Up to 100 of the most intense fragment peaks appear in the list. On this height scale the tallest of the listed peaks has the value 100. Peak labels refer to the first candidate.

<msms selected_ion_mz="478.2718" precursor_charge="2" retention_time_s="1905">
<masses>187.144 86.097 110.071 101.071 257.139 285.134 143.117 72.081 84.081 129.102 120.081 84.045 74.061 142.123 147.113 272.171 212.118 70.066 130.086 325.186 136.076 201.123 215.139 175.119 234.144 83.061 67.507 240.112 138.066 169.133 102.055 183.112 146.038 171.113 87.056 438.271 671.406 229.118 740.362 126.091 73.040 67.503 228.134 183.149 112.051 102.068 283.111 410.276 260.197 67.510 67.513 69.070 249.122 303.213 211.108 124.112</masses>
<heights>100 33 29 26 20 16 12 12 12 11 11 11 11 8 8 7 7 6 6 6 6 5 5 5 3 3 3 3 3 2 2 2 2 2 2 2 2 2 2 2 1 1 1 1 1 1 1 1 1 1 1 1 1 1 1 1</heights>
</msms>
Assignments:
y(1) +K	147.113
y(2) +S	234.144
y(6)	671.406
b(2) +HF	285.134
y(1)-H2O	129.102
y(1)-NH3	130.086
a(2)	257.139
int PIN	325.186
int PINL	438.271
imm. P	70.066
imm. K-NH3	84.081
imm. L/I	86.097
imm. N	87.056
imm. H	110.071
imm. F	120.081
Proposed peptide: HFPINLSK
Match confidence: 85%
Close rivals: none of these (15%)
Mods: none; Formula: C45H70N12O11

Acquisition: Organism: Priestia megaterium NBRC 15308 = ATCC 14581. Sample conditions: strain: NBRC 15308 (ATCC 14581). Digestion protease: trypsin. What were the spectra measured on? Q Exactive.